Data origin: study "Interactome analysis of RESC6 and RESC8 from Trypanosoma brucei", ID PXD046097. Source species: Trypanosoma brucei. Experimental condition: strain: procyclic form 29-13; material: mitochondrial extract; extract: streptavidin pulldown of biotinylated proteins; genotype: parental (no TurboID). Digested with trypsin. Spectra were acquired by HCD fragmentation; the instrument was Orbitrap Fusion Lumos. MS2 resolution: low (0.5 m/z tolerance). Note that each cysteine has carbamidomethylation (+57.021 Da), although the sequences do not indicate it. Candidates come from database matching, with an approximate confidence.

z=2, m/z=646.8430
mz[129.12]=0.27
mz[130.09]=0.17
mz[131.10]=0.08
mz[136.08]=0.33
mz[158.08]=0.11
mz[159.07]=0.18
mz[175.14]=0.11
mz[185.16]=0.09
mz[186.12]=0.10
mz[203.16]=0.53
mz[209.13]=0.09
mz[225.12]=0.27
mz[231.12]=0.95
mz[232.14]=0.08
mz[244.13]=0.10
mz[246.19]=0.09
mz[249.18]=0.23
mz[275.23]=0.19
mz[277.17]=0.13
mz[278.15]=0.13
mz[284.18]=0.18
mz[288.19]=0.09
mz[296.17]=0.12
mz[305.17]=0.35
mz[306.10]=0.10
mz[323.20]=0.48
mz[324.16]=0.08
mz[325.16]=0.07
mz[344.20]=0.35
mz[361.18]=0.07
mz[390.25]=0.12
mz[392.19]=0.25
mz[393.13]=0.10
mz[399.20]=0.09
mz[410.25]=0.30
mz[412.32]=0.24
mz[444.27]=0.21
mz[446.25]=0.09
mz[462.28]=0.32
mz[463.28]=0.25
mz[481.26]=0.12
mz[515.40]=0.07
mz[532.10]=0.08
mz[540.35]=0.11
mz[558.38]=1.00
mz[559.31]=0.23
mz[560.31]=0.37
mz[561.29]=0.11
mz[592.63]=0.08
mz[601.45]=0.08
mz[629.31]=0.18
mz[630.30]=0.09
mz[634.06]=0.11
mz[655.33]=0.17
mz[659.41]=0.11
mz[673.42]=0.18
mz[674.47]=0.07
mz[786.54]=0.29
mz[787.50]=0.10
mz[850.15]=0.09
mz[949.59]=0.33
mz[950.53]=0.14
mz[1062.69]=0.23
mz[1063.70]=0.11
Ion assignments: 275.23 = y2, 390.25 = y3, 558.38 = y5, 673.42 = y6, 786.54 = y7, 949.59 = y8, 1062.69 = y9, 532.10 = y9++, 231.12 = b2, 344.20 = b3, 129.12 = y1-H2O, 444.27 = y4-NH3, 540.35 = y5-H2O, 203.16 = a2, 136.08 = Imm-Y, 559.31 = y5 isotope, 674.47 = y6 isotope, 787.50 = y7 isotope, 950.53 = y8 isotope, 1063.70 = y9 isotope
Likeliest peptide: TELYLDPADKK, 0.99
Modified residues: none
Calculated monoisotopic mass: 1291.6660 Da
Intensity explained: 46%
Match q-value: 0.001
Termini: one end was not made by the enzyme
Order not shown by the fragments: T1-E2, P7-A8